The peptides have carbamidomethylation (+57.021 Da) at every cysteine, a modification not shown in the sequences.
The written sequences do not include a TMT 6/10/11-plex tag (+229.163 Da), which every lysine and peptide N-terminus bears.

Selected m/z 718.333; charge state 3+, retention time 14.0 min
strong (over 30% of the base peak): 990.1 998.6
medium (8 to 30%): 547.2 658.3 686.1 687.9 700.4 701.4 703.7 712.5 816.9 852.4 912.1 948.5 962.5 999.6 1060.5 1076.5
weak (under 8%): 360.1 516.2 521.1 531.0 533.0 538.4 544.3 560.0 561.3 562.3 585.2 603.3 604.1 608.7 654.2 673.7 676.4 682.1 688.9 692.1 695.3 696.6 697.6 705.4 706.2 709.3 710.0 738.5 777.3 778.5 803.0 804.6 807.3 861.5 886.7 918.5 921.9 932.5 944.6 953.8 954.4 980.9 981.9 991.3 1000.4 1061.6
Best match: TGQCTCRPGVTGQACDR (99%)
PTMs: only the fixed ones
Elemental formula: C80[13C]4H142N29[15N]O30S3
Theoretical neutral mass: 2151.9775 Da
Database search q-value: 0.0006
Protein: Laminin subunit gamma-3 (LAMC3, Q9Y6N6)
Protein positions: 933-949
Measured neutral mass: 2151.977 Da
Residues the ladder does not order: G2-Q3, C6-R7, P8-V10, G12-Q13
Interpreted peaks: {"b16++": 990.1, "y10": 1060.5, "parent-H2O+++": 712.5, "b7++": 547.2, "b4-H2O": 658.3, "b13++": 816.9, "y16++": 912.1, "b7-NH3": 1076.5, "b14++": 852.4, "b3": 516.2, "b15++": 932.5, "y6": 706.2, "y10 isotope": 1061.6, "y7": 807.3, "b5": 777.3, "b4": 676.4, "y4": 521.1}

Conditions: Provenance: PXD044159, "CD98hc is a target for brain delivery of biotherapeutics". The sample originates from Homo sapiens. Protease for the digest: trypsin. The instrument in this experiment was Orbitrap Fusion; ions were fragmented by CID. Low-resolution MS/MS; allow 0.5 m/z on fragment masses.